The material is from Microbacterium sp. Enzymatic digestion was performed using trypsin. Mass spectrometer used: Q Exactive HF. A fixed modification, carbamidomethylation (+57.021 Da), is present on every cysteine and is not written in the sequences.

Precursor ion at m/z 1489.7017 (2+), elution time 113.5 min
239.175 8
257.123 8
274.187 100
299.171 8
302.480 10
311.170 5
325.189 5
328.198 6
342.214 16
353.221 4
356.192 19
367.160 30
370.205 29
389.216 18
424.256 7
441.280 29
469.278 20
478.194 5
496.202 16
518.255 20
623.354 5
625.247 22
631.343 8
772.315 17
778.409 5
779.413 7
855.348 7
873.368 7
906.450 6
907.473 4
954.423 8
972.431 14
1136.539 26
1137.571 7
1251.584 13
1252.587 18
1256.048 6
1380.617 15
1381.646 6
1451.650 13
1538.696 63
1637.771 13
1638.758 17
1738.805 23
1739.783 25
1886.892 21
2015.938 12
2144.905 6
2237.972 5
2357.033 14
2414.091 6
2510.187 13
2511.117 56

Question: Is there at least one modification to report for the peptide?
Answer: No, nothing to report.

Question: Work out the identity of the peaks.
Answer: y2 at 274.187, y3 at 389.216, y4 at 518.255, y5 at 631.343, y6 at 778.409, y7 at 906.450, y9 at 1136.539, y10 at 1251.584, y11 at 1380.617, y12 at 1451.650, y13 at 1538.696, y14 at 1637.771, y15 at 1738.805, b4 at 299.171, b5 at 356.192, b6 at 469.278, b8 at 623.354, a5 at 328.198, a6 at 441.280, int(GGLP) at 325.189, int(PGPD) at 367.160, int(PGPDE) at 496.202, int(PGPDEE) at 625.247, y10 13C at 1252.587

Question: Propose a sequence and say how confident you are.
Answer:
1) AVAGGLPGPDEEFTVSAEDTEQFIEDVR | confident, 99%

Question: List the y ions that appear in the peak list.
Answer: y2, y3, y4, y5, y6, y7, y9, y10, y11, y12, y13, y14 and y15.

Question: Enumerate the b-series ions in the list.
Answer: b4, b5, b6 and b8.

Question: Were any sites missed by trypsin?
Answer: None present.